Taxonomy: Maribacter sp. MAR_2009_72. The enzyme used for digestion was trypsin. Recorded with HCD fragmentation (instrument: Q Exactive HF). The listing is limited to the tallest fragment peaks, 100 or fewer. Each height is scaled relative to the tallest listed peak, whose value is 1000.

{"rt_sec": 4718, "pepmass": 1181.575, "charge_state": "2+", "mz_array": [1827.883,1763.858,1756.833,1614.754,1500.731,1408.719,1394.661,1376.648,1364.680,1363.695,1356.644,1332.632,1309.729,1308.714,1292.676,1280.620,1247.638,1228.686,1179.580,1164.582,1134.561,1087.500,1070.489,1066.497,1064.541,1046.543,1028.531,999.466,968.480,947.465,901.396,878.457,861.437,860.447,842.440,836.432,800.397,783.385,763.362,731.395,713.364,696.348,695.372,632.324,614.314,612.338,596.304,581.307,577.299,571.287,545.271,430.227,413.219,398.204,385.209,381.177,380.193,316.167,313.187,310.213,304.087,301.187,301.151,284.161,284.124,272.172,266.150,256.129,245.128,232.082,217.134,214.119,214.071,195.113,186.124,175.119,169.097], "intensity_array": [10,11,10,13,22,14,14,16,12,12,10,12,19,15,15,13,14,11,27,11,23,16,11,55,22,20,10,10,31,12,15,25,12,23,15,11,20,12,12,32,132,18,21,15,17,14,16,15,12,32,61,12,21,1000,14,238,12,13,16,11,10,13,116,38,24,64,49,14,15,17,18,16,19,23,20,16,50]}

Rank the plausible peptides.
TSLTTQVFWDTNPASPAFPPAN, probability 99%

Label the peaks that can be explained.
398.204 = y4, 381.177 = y4-NH3, 713.364 = y7, 301.151 = y3, 545.271 = y5, 169.097 = internal PA, 266.150 = internal PPA, 284.161 = b3-H2O, 571.287 = internal PASPAF, 731.395 = b7, 968.480 = y10, 1179.580 = b10, 878.457 = b8, 284.124 = y3-NH3, 860.447 = b8-H2O, 195.113 = internal PP, 1064.541 = b9, 413.219 = internal PAFP, 1046.543 = b9-H2O, 800.397 = y8, 217.134 = internal FP-CO, 614.314 = b6-H2O, 1376.648 = b12-H2O, 581.307 = internal PAFPPA, 245.128 = internal FP, 632.324 = b6, 256.129 = internal PAS, 385.209 = b4-H2O, 1394.661 = b12, 316.167 = internal PAF, 1280.620 = b11, 861.437 = b8-NH3, 380.193 = y4-H2O

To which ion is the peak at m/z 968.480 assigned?
The peak at m/z 968.480 is assigned to y10, which represents the last 10 residues (PASPAFPPAN), charge 1+.

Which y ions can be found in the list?
y3, y4, y5, y7, y8 and y10.